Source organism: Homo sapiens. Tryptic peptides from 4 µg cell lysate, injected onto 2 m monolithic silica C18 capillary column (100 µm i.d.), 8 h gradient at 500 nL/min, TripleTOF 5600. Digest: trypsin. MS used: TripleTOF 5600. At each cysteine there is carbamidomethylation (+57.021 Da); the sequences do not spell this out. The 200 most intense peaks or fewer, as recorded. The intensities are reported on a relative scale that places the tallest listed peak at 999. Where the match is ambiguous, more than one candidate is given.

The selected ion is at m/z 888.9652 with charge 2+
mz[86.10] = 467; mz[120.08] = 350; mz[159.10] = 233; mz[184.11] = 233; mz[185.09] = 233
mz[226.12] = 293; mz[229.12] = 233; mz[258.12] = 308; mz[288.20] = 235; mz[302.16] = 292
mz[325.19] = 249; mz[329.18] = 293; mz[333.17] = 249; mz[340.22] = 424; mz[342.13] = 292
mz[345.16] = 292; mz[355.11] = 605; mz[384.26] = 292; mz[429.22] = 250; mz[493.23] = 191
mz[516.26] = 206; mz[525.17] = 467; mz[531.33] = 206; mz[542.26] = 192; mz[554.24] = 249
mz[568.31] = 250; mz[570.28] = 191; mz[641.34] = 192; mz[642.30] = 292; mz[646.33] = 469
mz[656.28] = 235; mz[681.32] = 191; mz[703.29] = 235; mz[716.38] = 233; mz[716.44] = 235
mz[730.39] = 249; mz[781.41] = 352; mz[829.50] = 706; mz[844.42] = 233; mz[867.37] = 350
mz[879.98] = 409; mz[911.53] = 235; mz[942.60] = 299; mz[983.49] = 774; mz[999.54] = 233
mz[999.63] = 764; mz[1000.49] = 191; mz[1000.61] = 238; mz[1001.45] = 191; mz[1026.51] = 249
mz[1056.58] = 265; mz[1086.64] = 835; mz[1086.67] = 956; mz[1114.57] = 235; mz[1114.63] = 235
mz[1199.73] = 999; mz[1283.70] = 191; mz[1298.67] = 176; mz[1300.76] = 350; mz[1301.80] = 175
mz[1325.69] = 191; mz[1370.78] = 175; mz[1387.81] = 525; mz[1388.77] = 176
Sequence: QTCSTLSGLLWELIR
How sure: fairly high
Alternative assignments: nothing close
Mods: only the fixed ones
Cleavages seen: 6 of 14
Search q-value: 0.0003
Source protein: Argininosuccinate lyase (ASL, P04424)
Location: 127-141
Protein's organism: Homo sapiens
Neutral mass: 1775.916 Da
Stretches of unproven order: Q1-C3, S7-L9, L10-L13, I14-R15
Peak labels:
86.10: immonium L/I
159.10: immonium W
288.20: y2
384.26: y3-NH3
829.50: y6
879.98: parent-H2O 2+
1086.64: y9
1199.73: y10
1300.76: y11
1370.78: y12-NH3
1387.81: y12